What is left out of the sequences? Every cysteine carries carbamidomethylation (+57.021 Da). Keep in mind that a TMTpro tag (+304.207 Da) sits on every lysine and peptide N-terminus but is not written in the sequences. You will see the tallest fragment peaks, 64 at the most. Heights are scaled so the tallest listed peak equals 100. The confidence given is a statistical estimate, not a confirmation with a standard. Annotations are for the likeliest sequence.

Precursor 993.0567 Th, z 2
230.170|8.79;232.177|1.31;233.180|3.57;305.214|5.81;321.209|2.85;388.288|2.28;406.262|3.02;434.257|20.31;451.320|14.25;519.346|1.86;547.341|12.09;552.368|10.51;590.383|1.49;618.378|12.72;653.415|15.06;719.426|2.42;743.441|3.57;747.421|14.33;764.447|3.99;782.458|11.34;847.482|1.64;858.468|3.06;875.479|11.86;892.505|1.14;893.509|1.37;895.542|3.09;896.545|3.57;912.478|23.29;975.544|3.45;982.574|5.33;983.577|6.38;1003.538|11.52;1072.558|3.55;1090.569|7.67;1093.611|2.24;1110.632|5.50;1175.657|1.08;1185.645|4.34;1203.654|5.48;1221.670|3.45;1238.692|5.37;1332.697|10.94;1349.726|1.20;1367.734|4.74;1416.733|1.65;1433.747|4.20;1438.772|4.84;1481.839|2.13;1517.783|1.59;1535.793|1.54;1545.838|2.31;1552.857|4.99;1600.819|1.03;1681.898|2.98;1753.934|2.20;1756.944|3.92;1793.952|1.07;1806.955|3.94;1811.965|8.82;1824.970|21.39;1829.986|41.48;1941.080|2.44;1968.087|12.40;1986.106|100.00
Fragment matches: y1 (451.32) | y2 (552.37) | y3 (653.42) | y4 (782.46) | y5 (895.54) | y6 (982.57) | y7 (1110.63) | y8 (1238.69) | y9 (1367.73) | y10 (1438.77) | b1 (434.26) | b2 (547.34) | b3 (618.38) | b4 (747.42) | b5 (875.48) | b6 (1003.54) | b7 (1090.57) | b8 (1203.65) | b9 (1332.70) | b10 (1433.75) | y4-H2O (764.45) | y7-NH3 (1093.61) | y8-NH3 (1221.67) | y9-H2O (1349.73) | b7-H2O (1072.56) | b8-H2O (1185.65) | a1 (406.26) | a2 (519.35) | a3 (590.38) | a4 (719.43) | a5 (847.48) | a6 (975.54) | a8 (1175.66) | intact tag (305.21) | y6 iso1 (983.58)
Proposed sequence: ELAEQQSLETTK - 0.99
Modifications: only the fixed ones; Calculated mass: 1984.0974 Da; Error: +0.7 ppm; Source protein: AMP deaminase (AMPD3, A0A9F5J1R5); Precursor neutral mass: 1984.099 Da

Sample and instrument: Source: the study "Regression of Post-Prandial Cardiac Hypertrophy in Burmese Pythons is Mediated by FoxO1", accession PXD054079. This one is from Python bivittatus. Cleaved with trypsin. Acquired on Q Exactive HF-X. These are deconvoluted peaks, so an ion of higher charge, the precursor included, can appear at its 1+ m/z.